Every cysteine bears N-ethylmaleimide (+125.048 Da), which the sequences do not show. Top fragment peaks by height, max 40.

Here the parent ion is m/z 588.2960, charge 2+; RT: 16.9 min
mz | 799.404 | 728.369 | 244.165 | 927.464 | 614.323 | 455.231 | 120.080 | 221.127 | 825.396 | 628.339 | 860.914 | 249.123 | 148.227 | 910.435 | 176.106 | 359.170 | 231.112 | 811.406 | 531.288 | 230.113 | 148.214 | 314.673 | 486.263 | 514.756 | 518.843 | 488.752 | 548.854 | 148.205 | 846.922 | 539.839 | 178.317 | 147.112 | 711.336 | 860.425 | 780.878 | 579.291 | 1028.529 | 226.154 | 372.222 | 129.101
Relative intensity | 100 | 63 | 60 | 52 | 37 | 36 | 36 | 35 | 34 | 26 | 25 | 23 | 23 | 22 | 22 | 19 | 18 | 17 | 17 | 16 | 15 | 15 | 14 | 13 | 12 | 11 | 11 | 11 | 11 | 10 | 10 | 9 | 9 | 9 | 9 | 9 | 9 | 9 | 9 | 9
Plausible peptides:
* FTQANGANGAPK [99%]
PTMs: none
Formula: C50H78N16O17
Monoisotopic mass: 1174.5731 Da
Share of listed intensity explained: 63%
Bond coverage: 9 of 11
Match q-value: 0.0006
Measured neutral mass: 1174.577 Da
Annotated peaks: immonium F 120.080, y1-H2O+ 129.101, y1+ 147.112, a2+ 221.127, y2-H2O+ 226.154, internal TQ 230.113, b2-H2O+ 231.112, y2+ 244.165, b2+ 249.123, b3-H2O+ 359.170, y4+ 372.222, y5+ 486.263, y11++ 514.756, precursor-H2O++ 579.291, y7+ 614.323, y8-NH3+ 711.336, y8+ 728.369, y9+ 799.404, y10-NH3+ 910.435, y10+ 927.464

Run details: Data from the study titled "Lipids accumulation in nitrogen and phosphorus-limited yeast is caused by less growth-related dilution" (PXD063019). Organisms in this study: Yarrowia lipolytica and Rhodotorula toruloides. The sample: strain: IFO0880; material: cells; method: label-free data-dependent acquisition, Orbitrap Fusion Lumos. The protease used was trypsin. Fragmentation = HCD.